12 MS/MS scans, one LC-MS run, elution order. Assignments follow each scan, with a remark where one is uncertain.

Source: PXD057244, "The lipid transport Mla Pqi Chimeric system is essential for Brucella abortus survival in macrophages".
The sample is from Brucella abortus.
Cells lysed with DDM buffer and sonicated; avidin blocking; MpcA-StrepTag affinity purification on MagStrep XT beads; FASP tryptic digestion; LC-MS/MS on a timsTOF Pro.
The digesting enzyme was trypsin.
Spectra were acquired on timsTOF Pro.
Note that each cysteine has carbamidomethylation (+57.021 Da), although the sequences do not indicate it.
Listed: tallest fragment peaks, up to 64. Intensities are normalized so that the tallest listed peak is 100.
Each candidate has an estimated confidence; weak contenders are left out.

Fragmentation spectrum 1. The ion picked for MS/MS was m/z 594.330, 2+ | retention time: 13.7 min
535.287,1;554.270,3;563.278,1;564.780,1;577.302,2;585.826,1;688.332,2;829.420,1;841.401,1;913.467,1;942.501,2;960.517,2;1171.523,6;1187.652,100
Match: ARSENSALLAR
Assignment confidence: probable
Other candidates: nothing close
What each peak is:
precursor	1187.65
y9	960.52
b9	942.50
precursor-NH3++	585.83
b8	829.42

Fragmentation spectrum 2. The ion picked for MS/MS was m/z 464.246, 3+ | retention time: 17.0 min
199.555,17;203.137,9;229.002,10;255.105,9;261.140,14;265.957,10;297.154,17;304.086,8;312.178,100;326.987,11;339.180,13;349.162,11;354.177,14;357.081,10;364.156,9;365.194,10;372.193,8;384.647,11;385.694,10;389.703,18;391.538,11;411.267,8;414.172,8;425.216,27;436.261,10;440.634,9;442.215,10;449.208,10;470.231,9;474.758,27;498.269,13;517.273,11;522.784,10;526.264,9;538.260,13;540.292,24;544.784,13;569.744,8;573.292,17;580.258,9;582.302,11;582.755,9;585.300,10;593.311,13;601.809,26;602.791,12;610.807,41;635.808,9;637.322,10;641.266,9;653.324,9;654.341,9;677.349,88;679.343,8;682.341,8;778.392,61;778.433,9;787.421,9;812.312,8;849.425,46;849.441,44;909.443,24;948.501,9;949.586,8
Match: GLGGGTVATHLDHR
Assignment confidence: secure
Other candidates: nothing close
What each peak is:
y2	312.18
y5	677.35
y6	778.39
y7	849.43
y12++	610.81
y7++	425.22
y8++	474.76
y12-H2O++	601.81
y4	540.29
y6++	389.70
y11-H2O++	573.29
y10-H2O++	544.78
y5++	339.18
y11++	582.30
y8	948.50

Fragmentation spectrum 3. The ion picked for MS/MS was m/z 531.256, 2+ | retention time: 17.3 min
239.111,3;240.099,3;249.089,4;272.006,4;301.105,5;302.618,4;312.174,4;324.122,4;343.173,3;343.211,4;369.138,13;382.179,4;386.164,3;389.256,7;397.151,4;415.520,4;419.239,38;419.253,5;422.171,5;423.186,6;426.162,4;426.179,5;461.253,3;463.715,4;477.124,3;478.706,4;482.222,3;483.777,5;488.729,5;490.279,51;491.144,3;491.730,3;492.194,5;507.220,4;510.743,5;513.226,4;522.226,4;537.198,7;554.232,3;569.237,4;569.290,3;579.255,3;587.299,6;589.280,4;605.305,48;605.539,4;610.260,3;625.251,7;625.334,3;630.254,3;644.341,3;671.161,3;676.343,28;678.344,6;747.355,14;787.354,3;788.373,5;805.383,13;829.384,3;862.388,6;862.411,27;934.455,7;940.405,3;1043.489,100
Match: QAGEADAPFR
Assignment confidence: secure
Other candidates: nothing close
What each peak is:
y4	490.28
y5	605.31
y3	419.24
y6	676.34
y8	862.41
y7	805.38
b4-NH3	369.14
b7-H2O	625.25
y8-NH3++	423.19
y5-H2O	587.30
b3-NH3	240.10
b3-H2O	239.11
b4	386.16

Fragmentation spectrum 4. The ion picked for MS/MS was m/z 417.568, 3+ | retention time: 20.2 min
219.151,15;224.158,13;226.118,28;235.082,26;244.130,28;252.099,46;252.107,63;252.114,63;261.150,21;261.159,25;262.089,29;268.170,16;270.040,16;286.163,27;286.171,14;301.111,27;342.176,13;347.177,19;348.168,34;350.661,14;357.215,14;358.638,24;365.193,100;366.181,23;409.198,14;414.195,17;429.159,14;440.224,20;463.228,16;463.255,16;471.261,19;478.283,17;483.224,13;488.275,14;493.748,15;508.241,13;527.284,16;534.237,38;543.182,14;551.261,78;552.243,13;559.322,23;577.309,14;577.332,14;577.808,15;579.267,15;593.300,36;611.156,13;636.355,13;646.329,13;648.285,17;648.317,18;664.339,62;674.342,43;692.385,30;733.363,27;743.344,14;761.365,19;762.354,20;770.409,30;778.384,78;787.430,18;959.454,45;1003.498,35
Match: VLNHLDANLNK
Assignment confidence: probable
Other candidates: nothing close
What each peak is:
y6	674.34
b6	692.39
y7-NH3	770.41
y2-NH3	244.13
y2	261.16
y5	559.32
y4-NH3	471.26
y7	787.43
y3-NH3	357.22
y4	488.28

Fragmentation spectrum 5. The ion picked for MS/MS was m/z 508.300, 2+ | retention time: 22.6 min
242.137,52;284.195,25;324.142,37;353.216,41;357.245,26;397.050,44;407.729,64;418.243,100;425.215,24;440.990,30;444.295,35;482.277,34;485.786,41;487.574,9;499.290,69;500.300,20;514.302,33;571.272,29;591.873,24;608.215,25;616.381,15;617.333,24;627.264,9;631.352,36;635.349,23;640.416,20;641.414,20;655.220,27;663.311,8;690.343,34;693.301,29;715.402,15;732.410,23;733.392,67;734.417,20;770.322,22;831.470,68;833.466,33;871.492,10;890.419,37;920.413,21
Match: AIVTNVVSGR
Assignment confidence: secure
Other candidates: nothing close
What each peak is:
y4	418.24
b5	499.29
y8	831.47
y8-NH3++	407.73
y6	631.35
b3	284.20
y7	732.41

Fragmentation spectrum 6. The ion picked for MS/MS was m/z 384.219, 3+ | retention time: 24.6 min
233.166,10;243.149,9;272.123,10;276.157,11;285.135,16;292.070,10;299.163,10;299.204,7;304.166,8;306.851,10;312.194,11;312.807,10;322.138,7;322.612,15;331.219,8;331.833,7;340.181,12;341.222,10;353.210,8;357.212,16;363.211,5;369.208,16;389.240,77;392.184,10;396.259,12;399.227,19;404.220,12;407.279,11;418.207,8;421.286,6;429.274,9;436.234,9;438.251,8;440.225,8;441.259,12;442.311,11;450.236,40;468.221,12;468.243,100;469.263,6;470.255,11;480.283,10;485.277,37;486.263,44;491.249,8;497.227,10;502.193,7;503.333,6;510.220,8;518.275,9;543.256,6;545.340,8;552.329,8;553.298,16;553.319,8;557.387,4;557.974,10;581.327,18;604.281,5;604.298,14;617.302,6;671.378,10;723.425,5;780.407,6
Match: ELKDIYLEK
Assignment confidence: favoured
Other candidates: nothing close
What each peak is:
b4-H2O	468.24
y3	389.24
b4	486.26
b5-H2O	581.33
y2	276.16
int(DIY)	392.18
b7++	438.25
y6	780.41

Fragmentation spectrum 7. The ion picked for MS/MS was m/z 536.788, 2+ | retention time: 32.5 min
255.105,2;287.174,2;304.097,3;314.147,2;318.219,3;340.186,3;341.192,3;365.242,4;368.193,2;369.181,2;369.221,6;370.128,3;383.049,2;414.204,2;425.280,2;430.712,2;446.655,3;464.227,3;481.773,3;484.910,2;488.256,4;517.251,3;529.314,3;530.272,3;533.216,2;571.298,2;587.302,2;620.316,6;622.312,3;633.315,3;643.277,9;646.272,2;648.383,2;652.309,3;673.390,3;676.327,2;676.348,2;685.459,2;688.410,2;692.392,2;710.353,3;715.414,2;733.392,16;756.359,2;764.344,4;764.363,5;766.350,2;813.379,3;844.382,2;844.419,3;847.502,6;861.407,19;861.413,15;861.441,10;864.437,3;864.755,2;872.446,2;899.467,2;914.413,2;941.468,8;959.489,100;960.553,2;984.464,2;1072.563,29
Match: IPELMGDVAK
Assignment confidence: probable
Other candidates: nothing close
What each peak is:
y9	959.49
y7	733.39
int(PELMGD)	643.28
y9-H2O	941.47
y8-H2O	844.42
int(MGD)	304.10
b3	340.19
b7	756.36

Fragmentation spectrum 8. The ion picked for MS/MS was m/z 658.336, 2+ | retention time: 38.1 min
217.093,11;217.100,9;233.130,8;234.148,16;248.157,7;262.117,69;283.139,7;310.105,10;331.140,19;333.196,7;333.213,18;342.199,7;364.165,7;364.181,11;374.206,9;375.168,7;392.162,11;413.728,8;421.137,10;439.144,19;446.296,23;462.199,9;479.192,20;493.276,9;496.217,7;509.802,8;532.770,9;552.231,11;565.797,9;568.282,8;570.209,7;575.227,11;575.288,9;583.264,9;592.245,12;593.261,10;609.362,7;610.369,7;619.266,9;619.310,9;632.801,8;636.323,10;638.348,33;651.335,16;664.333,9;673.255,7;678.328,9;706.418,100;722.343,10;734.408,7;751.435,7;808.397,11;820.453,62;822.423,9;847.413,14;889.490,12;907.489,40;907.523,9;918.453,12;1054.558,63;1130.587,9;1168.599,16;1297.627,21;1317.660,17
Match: FNFSNPYIVSK
Assignment confidence: secure
Other candidates: nothing close
What each peak is:
y6	706.42
b2	262.12
y9	1054.56
y7	820.45
y8	907.49
y4	446.30
b4-NH3	479.19
y3	333.21
y2	234.15
y10	1168.60
y8-H2O	889.49
b5-H2O	592.25
b3-NH3	392.16
int(SNPY)	462.20
int(PYI)	374.21
int(NPY)	375.17
b4	496.22
y5	609.36

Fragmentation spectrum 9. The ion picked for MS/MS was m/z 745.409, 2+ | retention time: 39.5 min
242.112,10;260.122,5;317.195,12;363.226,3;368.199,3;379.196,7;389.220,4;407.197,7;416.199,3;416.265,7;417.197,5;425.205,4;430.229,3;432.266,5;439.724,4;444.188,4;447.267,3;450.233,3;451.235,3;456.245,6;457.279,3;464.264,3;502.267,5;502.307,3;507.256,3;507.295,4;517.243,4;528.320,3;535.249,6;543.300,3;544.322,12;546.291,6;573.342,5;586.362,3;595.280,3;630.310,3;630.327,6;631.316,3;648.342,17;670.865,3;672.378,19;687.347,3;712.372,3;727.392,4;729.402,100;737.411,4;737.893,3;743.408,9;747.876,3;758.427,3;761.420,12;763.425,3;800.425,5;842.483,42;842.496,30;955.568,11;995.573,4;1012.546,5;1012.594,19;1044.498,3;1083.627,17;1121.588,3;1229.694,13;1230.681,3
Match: TSAFAGLLGQQVAAR
Assignment confidence: secure
Other candidates: nothing close
What each peak is:
y7	729.40
y8	842.48
y10	1012.59
y6	672.38
y11	1083.63
b7	648.34
y3	317.20
b8	761.42
y5	544.32
y9	955.57
b3-H2O	242.11
b8-H2O	743.41
a4	379.20
b4	407.20
y4	416.27
b6	535.25
b7-H2O	630.33
b9-H2O	800.43
b3	260.12
b6-H2O	517.24
y10-NH3	995.57
int(FAGL)	389.22
y12	1230.68
a6	507.26
y7-NH3	712.37

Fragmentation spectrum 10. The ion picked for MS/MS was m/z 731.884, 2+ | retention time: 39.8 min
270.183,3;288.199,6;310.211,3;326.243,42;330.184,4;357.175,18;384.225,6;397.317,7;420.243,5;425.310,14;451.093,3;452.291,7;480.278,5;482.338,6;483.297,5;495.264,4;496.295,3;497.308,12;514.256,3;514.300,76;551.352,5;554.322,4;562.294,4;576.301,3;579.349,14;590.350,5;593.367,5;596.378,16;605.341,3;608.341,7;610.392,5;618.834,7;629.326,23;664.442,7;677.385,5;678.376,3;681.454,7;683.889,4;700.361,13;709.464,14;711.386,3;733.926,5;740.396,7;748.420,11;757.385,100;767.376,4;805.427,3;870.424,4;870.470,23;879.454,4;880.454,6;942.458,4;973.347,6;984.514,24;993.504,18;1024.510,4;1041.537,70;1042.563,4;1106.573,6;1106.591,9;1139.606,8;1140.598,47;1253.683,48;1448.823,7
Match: DGAIINMASVASSVK
Assignment confidence: probable
Other candidates: nothing close
What each peak is:
b4	357.18
y10	993.50
y8	748.42
y11	1106.59
y4	420.24
y6	590.35
y7	677.39
y9	879.45
y7-H2O++	330.18

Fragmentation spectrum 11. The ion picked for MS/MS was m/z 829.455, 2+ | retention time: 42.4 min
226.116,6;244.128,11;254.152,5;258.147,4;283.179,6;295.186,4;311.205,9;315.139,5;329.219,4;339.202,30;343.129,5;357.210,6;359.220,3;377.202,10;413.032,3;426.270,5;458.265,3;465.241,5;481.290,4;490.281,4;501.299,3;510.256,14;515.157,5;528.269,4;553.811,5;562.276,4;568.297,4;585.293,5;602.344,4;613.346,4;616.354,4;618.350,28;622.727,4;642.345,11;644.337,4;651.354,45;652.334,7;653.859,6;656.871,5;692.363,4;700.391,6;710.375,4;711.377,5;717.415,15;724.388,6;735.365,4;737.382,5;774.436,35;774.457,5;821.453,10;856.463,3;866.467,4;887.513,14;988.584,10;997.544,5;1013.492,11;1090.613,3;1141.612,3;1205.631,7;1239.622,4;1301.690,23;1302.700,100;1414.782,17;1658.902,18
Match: GVSLPDTTLGVGALTEK
Assignment confidence: secure
Other candidates: nothing close
What each peak is:
y13++	651.35
y8	774.44
b4-H2O	339.20
y6	618.35
y13	1301.69
y14	1414.78
y7	717.42
y9	887.51
b3	244.13
y13-H2O++	642.35
y3	377.20
y10	988.58
b7-H2O	652.33
b3-H2O	226.12
b4	357.21
y7-NH3	700.39
b9-H2O	866.47
y4	490.28
a4	329.22
y2-H2O	258.15
int(PDTTL)	528.27

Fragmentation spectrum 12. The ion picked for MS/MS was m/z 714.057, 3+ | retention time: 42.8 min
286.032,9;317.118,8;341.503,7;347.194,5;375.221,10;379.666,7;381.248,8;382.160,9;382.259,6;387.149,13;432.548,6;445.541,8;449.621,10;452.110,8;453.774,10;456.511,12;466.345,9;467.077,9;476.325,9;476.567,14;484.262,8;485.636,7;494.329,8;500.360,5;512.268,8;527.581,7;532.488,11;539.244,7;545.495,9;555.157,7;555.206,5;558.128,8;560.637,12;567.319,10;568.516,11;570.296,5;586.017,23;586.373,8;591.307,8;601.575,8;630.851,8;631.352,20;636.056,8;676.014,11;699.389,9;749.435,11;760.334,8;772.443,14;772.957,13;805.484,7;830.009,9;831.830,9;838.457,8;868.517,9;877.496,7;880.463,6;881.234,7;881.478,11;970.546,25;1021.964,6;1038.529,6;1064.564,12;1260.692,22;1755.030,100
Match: AEDAPIGLIPVDSLYSPVRK
Assignment confidence: probable
Other candidates: nothing close
What each peak is:
y18++	970.55
y11	1260.69
y14++	772.44
b4	387.15
y9	1064.56
y6	749.44
y6++	375.22
y16-H2O++	868.52
y5	586.37
y11++	630.85
b9	880.46